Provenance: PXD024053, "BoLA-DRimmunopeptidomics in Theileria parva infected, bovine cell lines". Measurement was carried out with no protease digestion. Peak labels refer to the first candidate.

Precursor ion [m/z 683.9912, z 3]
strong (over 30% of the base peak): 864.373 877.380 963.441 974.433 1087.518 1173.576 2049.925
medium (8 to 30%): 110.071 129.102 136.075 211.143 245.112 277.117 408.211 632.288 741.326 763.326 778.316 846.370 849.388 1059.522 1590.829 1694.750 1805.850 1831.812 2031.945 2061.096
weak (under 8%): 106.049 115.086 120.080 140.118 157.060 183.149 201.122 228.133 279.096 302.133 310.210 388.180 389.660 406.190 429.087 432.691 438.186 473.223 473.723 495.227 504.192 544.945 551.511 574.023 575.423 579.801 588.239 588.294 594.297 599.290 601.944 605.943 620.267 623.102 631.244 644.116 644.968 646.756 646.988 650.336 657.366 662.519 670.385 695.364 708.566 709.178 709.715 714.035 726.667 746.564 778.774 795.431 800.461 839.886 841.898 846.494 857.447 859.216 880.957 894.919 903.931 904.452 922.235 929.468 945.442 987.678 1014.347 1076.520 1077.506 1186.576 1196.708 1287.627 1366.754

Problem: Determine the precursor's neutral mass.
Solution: Computed: 2048.952 Da. Method: (m/z − 1.00728) × 3.

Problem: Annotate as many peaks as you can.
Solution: y2 245.112, y3 302.133, y5 504.192, y6 632.288, y7 763.326, y8 864.373, y8++ 432.691, y9 963.441, y10 1076.520, y11 1173.576, b2 279.096, b5 631.244, b6 778.316, b6++ 389.660, b7 877.380, b8 974.433, b9 1087.518, b10 1186.576, b11 1287.627, b16 1805.850, y8-H2O 846.370, y9-H2O++ 473.223, b16-NH3++ 894.919, a7 849.388, a9 1059.522, internal PL-CO 183.149, internal VT 201.122, internal PL 211.143, internal VPL 310.210, internal KDSG 388.180, immonium H 110.071, immonium F 120.080, immonium Y 136.075

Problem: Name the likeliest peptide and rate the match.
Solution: YDSQHFVPLVTMKDSGPE [very strong, 99%]